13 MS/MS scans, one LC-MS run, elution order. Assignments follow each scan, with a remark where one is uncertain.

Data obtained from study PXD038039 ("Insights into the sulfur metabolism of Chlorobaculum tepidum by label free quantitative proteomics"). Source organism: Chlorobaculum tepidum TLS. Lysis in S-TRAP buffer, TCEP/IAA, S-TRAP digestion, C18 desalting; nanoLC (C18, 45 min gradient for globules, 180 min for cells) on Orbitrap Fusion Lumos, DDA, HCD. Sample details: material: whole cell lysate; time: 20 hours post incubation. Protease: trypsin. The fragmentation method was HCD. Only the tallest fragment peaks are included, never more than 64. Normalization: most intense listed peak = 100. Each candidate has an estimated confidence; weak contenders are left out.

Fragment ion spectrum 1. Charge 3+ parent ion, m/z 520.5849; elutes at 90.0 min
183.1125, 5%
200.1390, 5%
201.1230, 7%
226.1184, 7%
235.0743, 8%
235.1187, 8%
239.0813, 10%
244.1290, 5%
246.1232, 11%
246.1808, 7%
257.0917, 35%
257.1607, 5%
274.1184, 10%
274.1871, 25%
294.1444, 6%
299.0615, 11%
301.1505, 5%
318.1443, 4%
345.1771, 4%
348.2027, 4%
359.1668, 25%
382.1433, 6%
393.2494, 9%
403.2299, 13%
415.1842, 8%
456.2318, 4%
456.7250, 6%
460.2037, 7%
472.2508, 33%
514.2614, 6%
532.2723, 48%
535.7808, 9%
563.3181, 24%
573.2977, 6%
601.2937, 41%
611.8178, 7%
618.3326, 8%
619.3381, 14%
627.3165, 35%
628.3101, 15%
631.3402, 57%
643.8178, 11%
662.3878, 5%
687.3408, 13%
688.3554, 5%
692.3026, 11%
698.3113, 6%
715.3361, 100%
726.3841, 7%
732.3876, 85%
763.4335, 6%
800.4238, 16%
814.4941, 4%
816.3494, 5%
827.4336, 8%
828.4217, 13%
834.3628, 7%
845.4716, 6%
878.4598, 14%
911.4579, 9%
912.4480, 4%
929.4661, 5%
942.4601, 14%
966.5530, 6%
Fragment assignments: 246.1808 is y_2 +VK; 393.2494 is y_3 +F; 627.3165 is y_5 +SM[+15.9949]; 726.3841 is y_6 +V; 827.4336 is y_7 +T; 942.4601 is y_8 +D; 535.7808 is y_9++ +K; 643.8178 is y_11++ +TD; 274.1184 is b_2 +AW[+15.9949]; 834.3628 is b_7; 563.3181 is y_5-CH4SO; 662.3878 is y_6-CH4SO; 763.4335 is y_7-CH4SO; 878.4598 is y_8-CH4SO; 611.8178 is y_11-CH4SO++; 816.3494 is b_7-H2O; 698.3113 is b_12-H2O++; 246.1232 is a_2
Proposed peptide: AW[+15.9949]TDKDTVSM[+15.9949]FVK (confidence 0.75)

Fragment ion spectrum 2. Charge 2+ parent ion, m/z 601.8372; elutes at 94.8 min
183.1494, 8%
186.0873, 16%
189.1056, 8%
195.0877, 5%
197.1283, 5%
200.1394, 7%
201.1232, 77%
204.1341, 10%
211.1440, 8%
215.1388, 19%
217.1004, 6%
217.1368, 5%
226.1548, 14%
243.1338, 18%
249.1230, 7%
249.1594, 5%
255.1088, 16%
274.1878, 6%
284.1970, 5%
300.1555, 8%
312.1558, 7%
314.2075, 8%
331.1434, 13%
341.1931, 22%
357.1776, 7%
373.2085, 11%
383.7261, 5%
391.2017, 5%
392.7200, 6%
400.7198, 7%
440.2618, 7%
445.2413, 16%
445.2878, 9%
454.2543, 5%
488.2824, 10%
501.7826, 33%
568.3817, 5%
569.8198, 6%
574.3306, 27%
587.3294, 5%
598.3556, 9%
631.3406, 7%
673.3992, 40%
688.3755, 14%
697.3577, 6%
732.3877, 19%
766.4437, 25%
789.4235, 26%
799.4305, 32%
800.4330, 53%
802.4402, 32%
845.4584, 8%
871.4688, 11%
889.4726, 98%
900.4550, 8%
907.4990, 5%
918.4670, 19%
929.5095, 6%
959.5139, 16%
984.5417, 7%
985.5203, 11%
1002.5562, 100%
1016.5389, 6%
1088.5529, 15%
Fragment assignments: 204.1341 is y_2 +GK; 341.1931 is y_3 +H; 440.2618 is y_4 +V; 587.3294 is y_5 +F; 688.3755 is y_6 +T; 789.4235 is y_7 +T; 918.4670 is y_8 +E; 284.1970 is b_3 +LGL; 900.4550 is y_8-H2O
Proposed peptide: LGLETTFVHGK selected as M+1 (confidence 0.90)
Calculated monoisotopic mass: 1200.6503 Da
Backbone bonds with an ion: 7 of 10

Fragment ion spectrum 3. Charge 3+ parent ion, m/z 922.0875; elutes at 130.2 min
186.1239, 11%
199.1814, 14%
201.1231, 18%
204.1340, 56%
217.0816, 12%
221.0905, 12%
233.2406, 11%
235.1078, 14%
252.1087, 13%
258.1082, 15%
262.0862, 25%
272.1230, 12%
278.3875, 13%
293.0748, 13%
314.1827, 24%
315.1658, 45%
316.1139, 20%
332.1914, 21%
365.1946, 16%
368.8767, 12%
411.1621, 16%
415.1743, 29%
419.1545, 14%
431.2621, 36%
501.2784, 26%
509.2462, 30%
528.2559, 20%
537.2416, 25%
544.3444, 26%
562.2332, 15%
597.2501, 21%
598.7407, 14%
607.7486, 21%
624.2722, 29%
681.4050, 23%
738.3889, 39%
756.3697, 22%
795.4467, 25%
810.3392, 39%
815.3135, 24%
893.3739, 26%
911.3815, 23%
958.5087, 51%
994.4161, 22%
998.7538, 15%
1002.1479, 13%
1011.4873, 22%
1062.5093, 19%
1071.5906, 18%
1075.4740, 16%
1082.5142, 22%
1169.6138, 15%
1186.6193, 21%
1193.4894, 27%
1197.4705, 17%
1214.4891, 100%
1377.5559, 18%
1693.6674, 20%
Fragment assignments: 204.1340 is y_2 +GK; 332.1914 is y_3 +Q; 431.2621 is y_4 +V; 544.3444 is y_5 +L; 681.4050 is y_6 +H; 795.4467 is y_7 +N; 958.5087 is y_8 +Y; 1071.5906 is y_9 +I; 1186.6193 is y_10 +D; 272.1230 is b_3 +AAE; 537.2416 is b_5 +QH; 624.2722 is b_6 +S; 810.3392 is b_8 +AD; 911.3815 is b_9 +T; 1214.4891 is b_12 +TSD; 607.7486 is b_12++; 1377.5559 is b_13 +Y; 186.1239 is y_2-H2O; 314.1827 is y_3-H2O; 315.1658 is y_3-NH3; 893.3739 is b_9-H2O; 994.4161 is b_10-H2O; 1197.4705 is b_12-NH3; 598.7407 is b_12-H2O++; 509.2462 is a_5; 217.0816 is internal-DT; 235.1078 is internal-YA; 252.1087 is internal-NH; 258.1082 is internal-EQ; 316.1139 is internal-AED; 365.1946 is internal-NHL; 411.1621 is internal-HSAD; 415.1743 is internal-YNH; 528.2559 is internal-IYNH
Proposed peptide: AAEQHSADTTSDYAEDIYNHLVQGK selected as M+1 (confidence 0.99)
Calculated monoisotopic mass: 2762.2420 Da
Backbone bonds with an ion: 16 of 24

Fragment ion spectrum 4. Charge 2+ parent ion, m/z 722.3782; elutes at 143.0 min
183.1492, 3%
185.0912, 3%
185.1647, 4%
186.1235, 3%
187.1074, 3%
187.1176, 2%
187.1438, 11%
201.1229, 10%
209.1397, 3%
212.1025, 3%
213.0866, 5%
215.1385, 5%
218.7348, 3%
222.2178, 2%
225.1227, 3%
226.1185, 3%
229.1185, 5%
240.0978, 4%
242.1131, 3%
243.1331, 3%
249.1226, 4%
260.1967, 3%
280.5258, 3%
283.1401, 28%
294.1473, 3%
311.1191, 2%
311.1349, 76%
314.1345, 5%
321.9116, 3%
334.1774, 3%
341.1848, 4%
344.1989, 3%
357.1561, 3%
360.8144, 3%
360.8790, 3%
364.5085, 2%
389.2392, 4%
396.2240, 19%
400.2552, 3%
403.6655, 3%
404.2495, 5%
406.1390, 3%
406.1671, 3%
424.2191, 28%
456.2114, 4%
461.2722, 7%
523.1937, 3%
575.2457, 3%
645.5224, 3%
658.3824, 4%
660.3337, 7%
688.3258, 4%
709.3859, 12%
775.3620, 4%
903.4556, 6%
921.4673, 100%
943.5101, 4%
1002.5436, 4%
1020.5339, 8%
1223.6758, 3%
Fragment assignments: 404.2495 is y_4; 461.2722 is y_5 +G; 709.3859 is y_7 +TF; 921.4673 is y_9 +PD; 1020.5339 is y_10 +V; 240.0978 is b_3 +[-18.0106]-EAG; 311.1349 is b_4 +A; 424.2191 is b_5 +L; 903.4556 is y_9-H2O; 212.1025 is a_3; 283.1401 is a_4; 396.2240 is a_5; 185.0912 is internal-PD-CO; 201.1229 is internal-LS; 213.0866 is internal-PD; 249.1226 is internal-TF; 314.1345 is internal-PDT; 575.2457 is internal-PDTFGG
Proposed peptide: [-18.0106]-EAGALVPDTFGGLSK (confidence 0.75)

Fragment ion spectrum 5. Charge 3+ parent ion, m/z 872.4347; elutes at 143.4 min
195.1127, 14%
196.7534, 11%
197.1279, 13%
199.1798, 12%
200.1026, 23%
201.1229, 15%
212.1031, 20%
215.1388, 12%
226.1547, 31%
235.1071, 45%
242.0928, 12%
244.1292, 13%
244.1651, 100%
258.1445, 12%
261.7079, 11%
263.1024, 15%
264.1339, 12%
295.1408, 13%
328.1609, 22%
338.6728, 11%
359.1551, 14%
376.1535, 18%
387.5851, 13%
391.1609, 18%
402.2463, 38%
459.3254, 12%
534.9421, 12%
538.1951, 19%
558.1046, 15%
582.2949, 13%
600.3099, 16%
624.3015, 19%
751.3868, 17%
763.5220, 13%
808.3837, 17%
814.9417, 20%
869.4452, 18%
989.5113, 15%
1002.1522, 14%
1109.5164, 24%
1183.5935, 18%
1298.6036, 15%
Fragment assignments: 244.1651 is y_2 +PK; 989.5113 is y_17++; 263.1024 is b_2 +DF; 391.1609 is b_3 +Q; 538.1951 is b_4 +M[+15.9949]; 226.1547 is y_2-H2O; 235.1071 is a_2; 244.1292 is internal-VGS
Proposed peptide: DFQM[+15.9949]VGSGYNEKDKWETLLIPK selected as M+1 (confidence 0.60)

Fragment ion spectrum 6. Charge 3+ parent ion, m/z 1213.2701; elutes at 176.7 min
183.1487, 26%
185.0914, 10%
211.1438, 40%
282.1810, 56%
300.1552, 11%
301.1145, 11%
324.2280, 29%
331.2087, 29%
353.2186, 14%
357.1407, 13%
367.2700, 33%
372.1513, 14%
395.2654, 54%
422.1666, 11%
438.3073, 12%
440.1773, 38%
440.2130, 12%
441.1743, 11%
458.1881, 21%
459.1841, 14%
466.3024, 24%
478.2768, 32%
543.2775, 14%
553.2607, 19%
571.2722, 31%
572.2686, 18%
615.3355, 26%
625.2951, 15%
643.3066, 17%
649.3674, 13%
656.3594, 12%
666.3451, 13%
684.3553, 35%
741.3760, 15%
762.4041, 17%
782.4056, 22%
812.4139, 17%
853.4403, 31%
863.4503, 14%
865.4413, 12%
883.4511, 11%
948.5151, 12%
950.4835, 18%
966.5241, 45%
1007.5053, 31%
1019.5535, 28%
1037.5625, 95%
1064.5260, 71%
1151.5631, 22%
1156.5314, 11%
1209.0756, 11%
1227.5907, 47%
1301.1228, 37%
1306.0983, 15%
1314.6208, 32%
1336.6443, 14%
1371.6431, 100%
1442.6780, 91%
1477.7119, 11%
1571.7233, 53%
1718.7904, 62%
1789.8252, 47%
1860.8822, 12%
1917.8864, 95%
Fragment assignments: 331.2087 is y_3 +GVR; 478.2768 is y_4 +F; 615.3355 is y_5 +H; 762.4041 is y_6 +F; 863.4503 is y_7 +T; 950.4835 is y_8 +S; 1007.5053 is y_9 +G; 1064.5260 is y_10 +G; 1227.5907 is y_11 +Y; 1314.6208 is y_12 +S; 1371.6431 is y_13 +G; 1442.6780 is y_14 +A; 1571.7233 is y_15 +E; 1718.7904 is y_16 +F; 1789.8252 is y_17 +A; 1917.8864 is y_19 +GA; 1151.5631 is y_23++; 1209.0756 is y_24++ +N[+0.9840]; 1301.1228 is y_26++ +PS; 1336.6443 is y_27++ +A; 282.1810 is b_3 +APL; 395.2654 is b_4 +L; 466.3024 is b_5 +A; 853.4403 is b_10; 966.5241 is b_11 +L; 1037.5625 is b_12 +A; 649.3674 is b_8-H2O; 948.5151 is b_11-H2O; 1019.5535 is b_12-H2O; 1477.7119 is b_17-NH3; 367.2700 is a_4; 438.3073 is a_5; 183.1487 is internal-PL-CO; 185.0914 is internal-PS; 211.1438 is internal-PL; 300.1552 is internal-ADL; 324.2280 is internal-PLL; 357.1407 is internal-PSN[+0.9840]G; 458.1881 is internal-PSN[+0.9840]GT; 571.2722 is internal-PSN[+0.9840]GTL
Proposed peptide: APLLAGGSADLAPSN[+0.9840]GTLIGAAFEAGSYGGSTFHFGVR (confidence 0.98)
Calculated monoisotopic mass: 3636.7849 Da
Error: +1.0 ppm
Backbone bonds with an ion: 24 of 37

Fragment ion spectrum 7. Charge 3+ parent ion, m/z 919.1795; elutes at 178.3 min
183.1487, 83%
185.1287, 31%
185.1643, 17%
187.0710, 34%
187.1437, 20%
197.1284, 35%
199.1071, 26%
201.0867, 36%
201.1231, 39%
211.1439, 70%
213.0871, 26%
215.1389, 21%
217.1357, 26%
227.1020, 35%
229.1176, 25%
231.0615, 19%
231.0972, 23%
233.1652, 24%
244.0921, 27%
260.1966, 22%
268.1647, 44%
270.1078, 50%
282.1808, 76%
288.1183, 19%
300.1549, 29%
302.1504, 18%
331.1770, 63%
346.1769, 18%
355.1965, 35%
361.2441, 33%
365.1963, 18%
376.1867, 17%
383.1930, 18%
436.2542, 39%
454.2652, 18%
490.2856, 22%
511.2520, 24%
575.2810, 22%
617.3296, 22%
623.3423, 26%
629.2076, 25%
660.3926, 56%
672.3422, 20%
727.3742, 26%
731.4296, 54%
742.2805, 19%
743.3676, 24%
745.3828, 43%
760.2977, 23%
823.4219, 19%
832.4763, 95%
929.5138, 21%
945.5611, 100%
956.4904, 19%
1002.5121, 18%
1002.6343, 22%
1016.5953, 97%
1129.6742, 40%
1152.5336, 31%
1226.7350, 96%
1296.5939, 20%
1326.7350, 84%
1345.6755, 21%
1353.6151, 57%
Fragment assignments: 260.1966 is y_2 +LK; 361.2441 is y_3 +T; 490.2856 is y_4 +E; 660.3926 is y_6 +GL; 731.4296 is y_7 +A; 832.4763 is y_8 +T; 945.5611 is y_9 +L; 1016.5953 is y_10 +A; 1129.6742 is y_11 +L; 1226.7350 is y_12 +P; 185.1287 is b_2 +IA; 282.1808 is b_3 +P; 929.5138 is b_9; 268.1647 is internal-PLG; 300.1549 is internal-GLE; 355.1965 is internal-PLGS; 454.2652 is internal-PLGSV; 617.3296 is internal-PLGSVY
Proposed peptide: IAPLGSVYQAGTLSGNPLALTAGLETLK (confidence 0.90)
Calculated monoisotopic mass: 2754.5167 Da
Error: -0.0 ppm
Backbone bonds with an ion: 13 of 27

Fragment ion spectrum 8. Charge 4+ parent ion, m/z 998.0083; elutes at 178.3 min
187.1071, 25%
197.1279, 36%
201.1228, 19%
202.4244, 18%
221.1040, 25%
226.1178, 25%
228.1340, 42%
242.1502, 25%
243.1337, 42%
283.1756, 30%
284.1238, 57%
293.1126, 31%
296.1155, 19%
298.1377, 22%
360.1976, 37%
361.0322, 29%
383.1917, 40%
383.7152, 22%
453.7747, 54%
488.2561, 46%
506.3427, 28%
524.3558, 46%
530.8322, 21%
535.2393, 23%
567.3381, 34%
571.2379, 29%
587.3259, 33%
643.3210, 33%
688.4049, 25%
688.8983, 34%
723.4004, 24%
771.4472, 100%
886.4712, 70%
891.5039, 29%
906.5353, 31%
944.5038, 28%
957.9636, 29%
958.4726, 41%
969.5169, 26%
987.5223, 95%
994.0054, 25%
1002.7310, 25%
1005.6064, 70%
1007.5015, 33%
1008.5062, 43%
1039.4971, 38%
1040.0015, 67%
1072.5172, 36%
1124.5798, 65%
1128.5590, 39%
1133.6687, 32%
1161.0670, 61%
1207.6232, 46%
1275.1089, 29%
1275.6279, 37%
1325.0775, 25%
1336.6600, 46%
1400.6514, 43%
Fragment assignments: 360.1976 is y_3 +GQR; 488.2561 is y_4 +Q; 587.3259 is y_5 +V; 771.4472 is y_7 +AL; 886.4712 is y_8 +D; 987.5223 is y_9 +T; 1124.5798 is y_10 +H; 1400.6514 is y_12 +EM[+15.9949]; 957.9636 is y_17++; 1039.4971 is y_18++ +Y; 283.1756 is b_3 +KPG; 524.3558 is b_5 +KL; 906.5353 is b_9; 453.7747 is b_9++; 1005.6064 is b_10 +V; 1133.6687 is b_11 +Q; 567.3381 is b_11++; 688.4049 is b_13++ +LE; 969.5169 is y_9-H2O; 1207.6232 is y_11-CH4SO; 1336.6600 is y_12-CH4SO; 1007.5015 is y_18-CH4SO++; 506.3427 is b_5-H2O; 228.1340 is internal-VQ; 242.1502 is internal-QL; 243.1337 is internal-LE; 284.1238 is internal-PAD; 293.1126 is internal-EY; 383.1917 is internal-PADV; 535.2393 is internal-LEYE; 958.4726 is y_17++ M+1; 1040.0015 is y_18++ M+1
Proposed peptide: KPGKLPADVVQLEYELEYGTDKIEM[+15.9949]HTDALVQGQR selected as M+2 (confidence 0.90)
Calculated monoisotopic mass: 3986.0095 Da
Backbone bonds with an ion: 16 of 34

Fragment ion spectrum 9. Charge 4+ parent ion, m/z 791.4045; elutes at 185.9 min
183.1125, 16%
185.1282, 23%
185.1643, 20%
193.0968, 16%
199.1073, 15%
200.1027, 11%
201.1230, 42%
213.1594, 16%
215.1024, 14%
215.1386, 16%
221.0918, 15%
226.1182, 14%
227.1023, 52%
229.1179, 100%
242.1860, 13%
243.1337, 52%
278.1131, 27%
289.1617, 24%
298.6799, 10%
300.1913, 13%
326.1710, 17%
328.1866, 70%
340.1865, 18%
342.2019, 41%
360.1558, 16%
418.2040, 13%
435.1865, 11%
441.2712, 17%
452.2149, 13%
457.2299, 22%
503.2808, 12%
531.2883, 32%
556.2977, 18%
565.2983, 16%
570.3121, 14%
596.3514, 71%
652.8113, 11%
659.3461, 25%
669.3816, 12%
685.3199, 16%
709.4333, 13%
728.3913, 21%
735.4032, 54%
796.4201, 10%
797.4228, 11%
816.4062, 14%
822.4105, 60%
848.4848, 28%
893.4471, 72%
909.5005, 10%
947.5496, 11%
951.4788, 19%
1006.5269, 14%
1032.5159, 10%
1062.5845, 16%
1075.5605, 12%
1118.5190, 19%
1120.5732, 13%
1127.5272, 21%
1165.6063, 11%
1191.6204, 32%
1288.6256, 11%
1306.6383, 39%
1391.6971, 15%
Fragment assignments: 289.1617 is y_2 +NR; 418.2040 is y_3 +E; 531.2883 is y_4 +L; 659.3461 is y_5 +Q; 822.4105 is y_6 +Y; 893.4471 is y_7 +A; 1006.5269 is y_8 +I; 1120.5732 is y_9 +N; 1306.6383 is y_11 +GE; 229.1179 is b_2 +ID; 328.1866 is b_3 +V; 441.2712 is b_4 +I; 570.3121 is b_5 +E; 669.3816 is b_6 +V; 1288.6256 is y_11-H2O; 201.1230 is a_2; 300.1913 is a_3; 342.2019 is internal-VIE; 457.2299 is internal-DVIE
Proposed peptide: IDVIEVIKPEIEAQLIGENIAYQLENR plus an iron(III) ion in place of three protons (+52.911 Da), site not determined (confidence 0.90)

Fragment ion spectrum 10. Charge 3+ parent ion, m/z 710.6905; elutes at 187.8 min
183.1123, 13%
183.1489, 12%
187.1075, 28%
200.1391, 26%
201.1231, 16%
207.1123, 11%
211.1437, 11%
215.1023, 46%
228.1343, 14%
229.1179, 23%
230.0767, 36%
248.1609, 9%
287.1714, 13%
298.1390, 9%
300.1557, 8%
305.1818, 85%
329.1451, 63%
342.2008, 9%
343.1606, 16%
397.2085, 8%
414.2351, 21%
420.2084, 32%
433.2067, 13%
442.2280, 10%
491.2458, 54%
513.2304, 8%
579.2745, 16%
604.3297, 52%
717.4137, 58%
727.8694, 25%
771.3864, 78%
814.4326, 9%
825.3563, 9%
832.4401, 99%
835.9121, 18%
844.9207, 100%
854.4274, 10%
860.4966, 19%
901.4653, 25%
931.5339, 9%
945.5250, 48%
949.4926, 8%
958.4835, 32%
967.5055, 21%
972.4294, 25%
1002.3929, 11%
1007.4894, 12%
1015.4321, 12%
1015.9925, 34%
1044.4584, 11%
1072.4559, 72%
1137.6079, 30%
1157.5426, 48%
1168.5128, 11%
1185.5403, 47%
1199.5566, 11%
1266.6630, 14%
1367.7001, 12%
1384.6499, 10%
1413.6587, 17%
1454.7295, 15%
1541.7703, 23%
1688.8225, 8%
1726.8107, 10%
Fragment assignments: 248.1609 is y_2 +TK; 305.1818 is y_3 +G; 420.2084 is y_4 +D; 491.2458 is y_5 +A; 604.3297 is y_6 +L; 717.4137 is y_7 +L; 832.4401 is y_8 +D; 945.5250 is y_9 +I; 1266.6630 is y_12 +E[+21.9819]GI; 1367.7001 is y_13 +T; 1454.7295 is y_14 +S; 727.8694 is y_14++; 1541.7703 is y_15 +S; 771.3864 is y_15++; 1688.8225 is y_16 +F; 844.9207 is y_16++; 901.4653 is y_17++ +L; 958.4835 is y_18++ +N; 1015.9925 is y_19++ +D; 215.1023 is b_2 +VD; 329.1451 is b_3 +N; 442.2280 is b_4 +L; 1015.4321 is b_9; 1072.4559 is b_10 +G; 1185.5403 is b_11 +I; 1413.6587 is b_13 +ID; 287.1714 is y_3-H2O; 814.4326 is y_8-H2O; 835.9121 is y_16-H2O++; 1007.4894 is y_19-NH3++; 1168.5128 is b_11-NH3; 187.1075 is a_2; 414.2351 is a_4; 1044.4584 is a_10; 1157.5426 is a_11; 200.1391 is internal-NL-CO; 201.1231 is internal-ID-CO; 228.1343 is internal-NL; 229.1179 is internal-ID; 230.0767 is internal-DN; 300.1557 is internal-LAD; 342.2008 is internal-IID; 343.1606 is internal-DNL
Proposed peptide: VDNLFSSTEGIIDLLADGTK with a sodium ion in place of a proton (+21.982 Da) (unlocalised) (confidence 0.90)

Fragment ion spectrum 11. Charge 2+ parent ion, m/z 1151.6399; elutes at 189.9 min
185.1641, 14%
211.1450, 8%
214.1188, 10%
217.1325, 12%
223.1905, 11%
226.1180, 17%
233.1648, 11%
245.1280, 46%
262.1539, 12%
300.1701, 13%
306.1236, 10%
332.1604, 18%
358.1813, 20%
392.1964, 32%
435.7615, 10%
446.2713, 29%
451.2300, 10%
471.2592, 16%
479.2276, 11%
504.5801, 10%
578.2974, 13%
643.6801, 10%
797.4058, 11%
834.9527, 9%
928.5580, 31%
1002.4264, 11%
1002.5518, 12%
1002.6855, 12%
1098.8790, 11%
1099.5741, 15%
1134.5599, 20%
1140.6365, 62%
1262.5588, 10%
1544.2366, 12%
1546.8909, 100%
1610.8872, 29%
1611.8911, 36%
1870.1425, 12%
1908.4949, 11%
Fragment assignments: 928.5580 is y_9; 1140.6365 is y_11 +PD; 1610.8872 is y_15; 578.2974 is b_5; 1546.8909 is y_15-CH4SO; 1611.8911 is y_15 M+1
Proposed peptide: VSPFFIPM[+15.9949]LIPDIAAGQISIR selected as M+1 (confidence 0.60)

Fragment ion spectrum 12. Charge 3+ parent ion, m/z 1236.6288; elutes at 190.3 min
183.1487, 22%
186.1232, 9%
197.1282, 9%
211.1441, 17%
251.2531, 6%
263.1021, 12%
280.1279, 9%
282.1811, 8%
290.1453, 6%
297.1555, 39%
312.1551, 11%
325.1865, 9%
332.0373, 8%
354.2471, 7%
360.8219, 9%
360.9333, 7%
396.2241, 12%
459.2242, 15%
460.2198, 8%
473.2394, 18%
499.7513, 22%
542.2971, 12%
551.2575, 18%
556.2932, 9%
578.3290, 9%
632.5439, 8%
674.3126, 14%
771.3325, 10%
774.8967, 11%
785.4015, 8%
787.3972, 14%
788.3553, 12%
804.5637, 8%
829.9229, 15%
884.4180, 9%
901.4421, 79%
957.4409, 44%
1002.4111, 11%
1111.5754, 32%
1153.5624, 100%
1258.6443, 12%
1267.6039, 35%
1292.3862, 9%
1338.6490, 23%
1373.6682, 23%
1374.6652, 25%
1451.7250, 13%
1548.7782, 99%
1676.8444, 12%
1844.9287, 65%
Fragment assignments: none
Proposed peptide: unidentified

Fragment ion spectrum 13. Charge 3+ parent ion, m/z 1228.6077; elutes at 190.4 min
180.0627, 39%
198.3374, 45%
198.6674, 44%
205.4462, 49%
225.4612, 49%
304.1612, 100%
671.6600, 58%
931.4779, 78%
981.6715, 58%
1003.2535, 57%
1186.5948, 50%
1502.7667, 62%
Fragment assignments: 304.1612 is y_2 +ER; 931.4779 is y_8; 1502.7667 is y_13
Proposed peptide: NFTQDIVVAAEVLGYENVSMHTYAVQITVADER selected as M+1 (confidence 0.55)